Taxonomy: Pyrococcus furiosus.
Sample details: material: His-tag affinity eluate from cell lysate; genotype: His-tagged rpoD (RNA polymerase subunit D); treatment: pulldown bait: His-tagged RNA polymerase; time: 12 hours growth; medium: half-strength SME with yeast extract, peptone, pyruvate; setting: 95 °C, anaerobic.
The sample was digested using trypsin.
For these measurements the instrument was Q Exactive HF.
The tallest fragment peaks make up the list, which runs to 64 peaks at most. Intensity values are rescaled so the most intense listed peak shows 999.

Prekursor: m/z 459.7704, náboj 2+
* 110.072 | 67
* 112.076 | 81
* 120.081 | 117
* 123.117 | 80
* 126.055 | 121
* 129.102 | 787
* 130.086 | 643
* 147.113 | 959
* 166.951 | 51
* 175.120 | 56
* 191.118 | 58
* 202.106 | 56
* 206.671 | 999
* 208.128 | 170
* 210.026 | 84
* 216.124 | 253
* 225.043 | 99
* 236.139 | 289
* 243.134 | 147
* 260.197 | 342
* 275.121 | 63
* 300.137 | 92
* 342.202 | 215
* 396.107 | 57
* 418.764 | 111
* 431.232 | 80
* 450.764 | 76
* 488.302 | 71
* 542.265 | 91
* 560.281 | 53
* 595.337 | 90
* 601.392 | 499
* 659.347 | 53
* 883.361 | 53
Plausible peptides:
1) (+42.01)-M(+15.99)KIEVIK, probability 99%
Theoretical neutral mass: 917.5256 Da
Intensity explained: 58%
Bonds covered: 5 of 6
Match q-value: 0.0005
Protein's organism: Pyrococcus furiosus
Order not fixed by the main ion series: M1-K2
Peak identities: 129.10 -> y1-H2O | 130.09 -> y1-NH3 | 147.11 -> y1 | 243.13 -> int IE | 260.20 -> y2 | 300.14 -> b2-H2O | 342.20 -> int IEV | 431.23 -> b3 | 450.76 -> precursor-H2O^2 | 488.30 -> y4 | 542.27 -> b4-H2O | 560.28 -> b4 | 601.39 -> y5 | 659.35 -> b5